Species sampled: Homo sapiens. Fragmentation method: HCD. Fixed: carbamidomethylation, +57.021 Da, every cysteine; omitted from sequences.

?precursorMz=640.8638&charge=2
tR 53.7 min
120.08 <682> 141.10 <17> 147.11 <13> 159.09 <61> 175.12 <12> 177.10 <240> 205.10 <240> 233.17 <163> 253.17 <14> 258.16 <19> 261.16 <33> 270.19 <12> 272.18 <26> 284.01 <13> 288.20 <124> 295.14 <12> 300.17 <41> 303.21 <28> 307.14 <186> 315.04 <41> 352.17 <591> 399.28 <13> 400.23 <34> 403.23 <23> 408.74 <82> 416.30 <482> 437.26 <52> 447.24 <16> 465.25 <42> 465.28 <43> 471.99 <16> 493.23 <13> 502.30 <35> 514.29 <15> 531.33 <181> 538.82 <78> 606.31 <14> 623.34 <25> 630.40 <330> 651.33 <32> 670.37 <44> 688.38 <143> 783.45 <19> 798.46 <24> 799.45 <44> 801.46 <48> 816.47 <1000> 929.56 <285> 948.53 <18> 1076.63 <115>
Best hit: GFFIWVDLRK
Conf.: 99%
Modified residues: none
Chemical formula: C64H93N15O13
Error: +4.1 ppm
Intensity explained: 86%
Backbone bonds with an ion: 8 of 9
Protein match: 1-aminocyclopropane-1-carboxylate synthase-like protein 1 (ACCS, Q96QU6)
Protein positions: 409-418
Interpreted peaks: Imm-F at 120.08, y1 at 147.11, Imm-W at 159.09, a2 at 177.10, b2 at 205.10, int(FI-CO) at 233.17, int(FI) at 261.16, int(LR) at 270.19, int(IW-CO) at 272.18, int(FF) at 295.14, int(IW) at 300.17, y2 at 303.21, b3 at 352.17, y3-NH3 at 399.28, y6-NH3^2 at 400.23, y6^2 at 408.74, y3 at 416.30, a4 at 437.26, b4-H2O at 447.24, b4 at 465.25, y7^2 at 465.28, y4-NH3 at 514.29, y4 at 531.33, y8^2 at 538.82, a5 at 623.34, y5 at 630.40, b5 at 651.33, y6-H2O at 798.46, y6-NH3 at 799.45, y6 at 816.47, y7 at 929.56, y8 at 1076.63